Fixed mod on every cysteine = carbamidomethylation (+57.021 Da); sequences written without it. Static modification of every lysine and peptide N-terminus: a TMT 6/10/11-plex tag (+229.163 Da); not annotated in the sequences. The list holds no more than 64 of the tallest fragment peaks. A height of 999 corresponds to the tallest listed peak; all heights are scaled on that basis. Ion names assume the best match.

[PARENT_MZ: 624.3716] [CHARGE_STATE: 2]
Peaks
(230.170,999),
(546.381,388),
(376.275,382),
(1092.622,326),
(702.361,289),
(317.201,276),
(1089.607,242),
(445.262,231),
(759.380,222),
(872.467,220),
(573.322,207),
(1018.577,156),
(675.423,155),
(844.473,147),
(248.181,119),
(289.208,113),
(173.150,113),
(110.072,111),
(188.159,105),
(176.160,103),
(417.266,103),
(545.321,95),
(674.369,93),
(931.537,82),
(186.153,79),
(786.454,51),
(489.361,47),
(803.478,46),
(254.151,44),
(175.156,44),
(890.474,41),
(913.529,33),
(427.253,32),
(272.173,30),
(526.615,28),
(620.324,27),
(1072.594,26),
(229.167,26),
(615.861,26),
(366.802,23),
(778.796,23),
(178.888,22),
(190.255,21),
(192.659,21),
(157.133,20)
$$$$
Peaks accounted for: y1 +K 376.275; y2 +I 489.361; y3 +G 546.381; y4 +E 675.423; y5 +Q 803.478; y6 +Q 931.537; b1 +S 317.201; b2 +Q 445.262; b3 +Q 573.322; b4 +E 702.361; b5 +G 759.380; b6 +I 872.467; y5-NH3 786.454; y6-H2O 913.529; b2-H2O 427.253; a1 289.208; a2 417.266; a3 545.321; a4 674.369; a6 844.473; precursor-NH3²⁺ 615.861; cleaved tag 230.170
First choice: SQQEGIK
Reliability: 99%
Chemical formula: C48[13C]8H96N12[15N]2O17
Calculated mass: 1246.7287 Da
Precursor mass error: -0.0 ppm
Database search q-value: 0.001
Order not shown by the fragments: none

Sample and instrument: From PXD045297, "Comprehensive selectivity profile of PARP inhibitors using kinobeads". The sample is from Homo sapiens. Sample details: material: lysate mix of HEK293, K-562, HepG2 cells and placenta; method: kinobeads pull-down, TMT labelled. Enzyme used for proteolysis: trypsin.